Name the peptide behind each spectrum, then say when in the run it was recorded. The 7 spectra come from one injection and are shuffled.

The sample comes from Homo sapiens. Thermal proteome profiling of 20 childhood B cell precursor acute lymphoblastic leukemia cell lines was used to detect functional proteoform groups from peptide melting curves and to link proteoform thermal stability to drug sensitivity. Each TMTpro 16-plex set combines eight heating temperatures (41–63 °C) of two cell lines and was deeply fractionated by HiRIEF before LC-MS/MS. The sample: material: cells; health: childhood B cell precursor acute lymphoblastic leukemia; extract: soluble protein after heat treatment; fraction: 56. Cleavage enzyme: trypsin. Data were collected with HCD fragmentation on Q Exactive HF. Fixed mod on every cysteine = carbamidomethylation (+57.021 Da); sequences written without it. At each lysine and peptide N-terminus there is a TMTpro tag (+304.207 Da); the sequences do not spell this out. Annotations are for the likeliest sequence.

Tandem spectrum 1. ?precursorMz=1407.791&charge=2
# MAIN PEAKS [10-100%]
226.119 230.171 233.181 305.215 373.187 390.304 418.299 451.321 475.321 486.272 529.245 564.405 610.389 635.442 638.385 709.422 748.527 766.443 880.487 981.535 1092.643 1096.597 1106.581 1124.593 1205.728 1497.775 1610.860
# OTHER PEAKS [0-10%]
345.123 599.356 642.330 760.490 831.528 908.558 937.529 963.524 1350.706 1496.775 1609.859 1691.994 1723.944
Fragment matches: 226.12 = PQ internal, 305.22 = tag ion, 345.12 = PSC internal, 373.19 = PQF internal, 390.30 = a1, 418.30 = b1, 451.32 = y1, 475.32 = b2, 486.27 = PQFI internal, 529.25 = PSCIA internal, 564.41 = y2, 599.36 = PQFII internal, 610.39 = a3, 635.44 = y3, 638.39 = b3, 642.33 = PSCIAI internal, 709.42 = b4, 748.53 = y4, 766.44 = b5, 880.49 = b6, 908.56 = y5, 963.52 = b7-H2O, 981.54 = b7, 1092.64 = y7, 1096.60 = a8, 1106.58 = b8-H2O, 1124.59 = b8, 1205.73 = y8, 1496.78 = b11, 1497.78 = b11 M+1, 1609.86 = b12, 1610.86 = b12 M+1
Peptide: LGYAGNTE[+14.0157]PQFIIPSCIAIK
Match confidence: very likely
Recorded at 57.2 min

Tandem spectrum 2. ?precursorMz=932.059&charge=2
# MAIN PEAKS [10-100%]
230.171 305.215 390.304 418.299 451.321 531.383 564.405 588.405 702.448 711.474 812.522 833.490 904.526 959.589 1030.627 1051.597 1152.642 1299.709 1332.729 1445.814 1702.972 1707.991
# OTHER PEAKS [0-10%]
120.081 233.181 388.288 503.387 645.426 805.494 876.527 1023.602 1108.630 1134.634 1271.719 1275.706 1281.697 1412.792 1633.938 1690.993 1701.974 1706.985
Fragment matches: 120.08 = imm(F), 305.22 = tag ion, 390.30 = a1, 418.30 = b1, 451.32 = y1, 503.39 = a2, 531.38 = b2, 564.41 = y2, 588.41 = b3, 645.43 = b4, 702.45 = b5, 711.47 = y3, 805.49 = a6, 812.52 = y4, 833.49 = b6, 876.53 = a7, 904.53 = b7, 959.59 = y5, 1023.60 = a8, 1030.63 = y6, 1051.60 = b8, 1134.63 = b9-H2O, 1152.64 = b9, 1271.72 = a10, 1275.71 = y9, 1281.70 = b10-H2O, 1299.71 = b10, 1332.73 = y10, 1412.79 = b11, 1445.81 = y11
Peptide: IIGGGMAFTFLK
Match confidence: near certain
Recorded at 57.5 min

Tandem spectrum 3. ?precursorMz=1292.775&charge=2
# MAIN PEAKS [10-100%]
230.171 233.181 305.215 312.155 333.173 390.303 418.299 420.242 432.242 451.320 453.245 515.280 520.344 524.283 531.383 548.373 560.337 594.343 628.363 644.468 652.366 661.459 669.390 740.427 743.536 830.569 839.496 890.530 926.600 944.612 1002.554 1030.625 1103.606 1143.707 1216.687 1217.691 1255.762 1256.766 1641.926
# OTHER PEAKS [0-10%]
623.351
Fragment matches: 305.22 = tag ion, 312.16 = PVD internal, 390.30 = a1, 418.30 = b1, 451.32 = y1, 531.38 = b2, 644.47 = b3, 652.37 = y2-NH3, 669.39 = y2, 740.43 = y3, 743.54 = b4, 830.57 = b5, 839.50 = y4, 926.60 = b6-H2O, 944.61 = b6, 1002.55 = y5, 1103.61 = y6, 1216.69 = y7, 1217.69 = y7 M+1, 1255.76 = b9, 1256.77 = b9 M+1
Peptide: LLIVSNPVDILTYVAW[+31.9898]K
Match confidence: very likely
Recorded at 61.2 min

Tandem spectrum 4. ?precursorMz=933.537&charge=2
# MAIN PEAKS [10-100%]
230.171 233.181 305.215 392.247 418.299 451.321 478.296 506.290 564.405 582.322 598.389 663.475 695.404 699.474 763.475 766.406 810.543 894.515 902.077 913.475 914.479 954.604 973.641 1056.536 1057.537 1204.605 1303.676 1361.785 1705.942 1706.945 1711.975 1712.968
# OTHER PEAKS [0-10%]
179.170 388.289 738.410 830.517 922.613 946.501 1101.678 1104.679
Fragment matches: 305.22 = tag ion, 392.25 = b1, 451.32 = y1, 478.30 = a2, 506.29 = b2, 564.41 = y2, 663.48 = y3, 738.41 = a4, 766.41 = b4, 810.54 = y4, 913.48 = b5, 1056.54 = b6
Peptide: SNPYFE[+14.0157]FVLK
Match confidence: very likely
Recorded at 54.9 min

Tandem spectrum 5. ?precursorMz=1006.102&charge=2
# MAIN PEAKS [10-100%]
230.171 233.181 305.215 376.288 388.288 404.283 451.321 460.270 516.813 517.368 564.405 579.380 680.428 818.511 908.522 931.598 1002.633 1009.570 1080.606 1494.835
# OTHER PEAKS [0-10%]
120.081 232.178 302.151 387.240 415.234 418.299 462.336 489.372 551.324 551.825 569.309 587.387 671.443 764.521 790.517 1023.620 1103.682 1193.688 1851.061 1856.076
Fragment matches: 120.08 = imm(F), 302.15 = PGF internal, 305.22 = tag ion, 376.29 = a1, 404.28 = b1, 415.23 = LPGF internal, 451.32 = y1, 489.37 = a2, 517.37 = b2, 579.38 = y2, 671.44 = b4, 680.43 = y3, 790.52 = a5, 818.51 = b5, 908.52 = y5, 931.60 = b6, 1002.63 = b7, 1009.57 = y6, 1080.61 = y7, 1103.68 = b8, 1193.69 = y8, 1494.84 = y11
Peptide: VLPGFIATPMTQK
Match confidence: near certain
Recorded at 53.5 min

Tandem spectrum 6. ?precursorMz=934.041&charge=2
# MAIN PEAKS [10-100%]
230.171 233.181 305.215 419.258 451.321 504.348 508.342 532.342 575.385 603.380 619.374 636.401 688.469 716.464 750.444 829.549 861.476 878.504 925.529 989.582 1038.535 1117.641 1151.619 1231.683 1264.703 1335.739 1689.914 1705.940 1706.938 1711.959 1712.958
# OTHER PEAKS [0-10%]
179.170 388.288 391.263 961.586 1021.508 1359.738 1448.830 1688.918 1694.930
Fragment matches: 305.22 = tag ion, 391.26 = a1, 419.26 = b1, 451.32 = y1, 504.35 = a2, 508.34 = y2, 532.34 = b2, 575.39 = a3, 603.38 = b3, 619.37 = y3-NH3, 636.40 = y3, 688.47 = a4, 716.46 = b4, 750.44 = y4, 829.55 = b5, 861.48 = y5-NH3, 878.50 = y5, 925.53 = precursor-NH3++, 961.59 = a6, 989.58 = b6, 1021.51 = y6-NH3, 1038.54 = y6, 1117.64 = b7, 1151.62 = y7, 1231.68 = b8, 1264.70 = y8, 1335.74 = y9, 1359.74 = b9, 1448.83 = y10
Peptide: NLALLCQNQGK
Match confidence: near certain
Recorded at 40.0 min

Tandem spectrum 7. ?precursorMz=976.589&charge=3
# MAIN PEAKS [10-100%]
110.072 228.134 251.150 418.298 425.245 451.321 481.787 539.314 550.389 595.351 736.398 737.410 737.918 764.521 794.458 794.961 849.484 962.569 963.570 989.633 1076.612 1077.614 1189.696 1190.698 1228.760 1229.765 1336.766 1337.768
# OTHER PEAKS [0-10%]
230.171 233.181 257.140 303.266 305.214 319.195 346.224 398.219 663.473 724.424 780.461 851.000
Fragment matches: 110.07 = imm(H), 228.13 = IN internal, 251.15 = HL internal, 305.21 = tag ion, 398.22 = LFH internal, 418.30 = b1, 451.32 = y1, 550.39 = y2, 663.47 = y3, 736.40 = b4, 737.41 = b10++, 737.92 = b10++ M+1, 764.52 = y4, 849.48 = b5, 962.57 = b6, 963.57 = b6 M+1, 989.63 = y6, 1076.61 = b7, 1077.61 = b7 M+1, 1189.70 = b8, 1190.70 = b8 M+1, 1228.76 = y9, 1229.77 = y9 M+1, 1336.77 = b9
Peptide: ICSAIINLFHLIPAAPQTLVK
Match confidence: near certain
Recorded at 60.6 min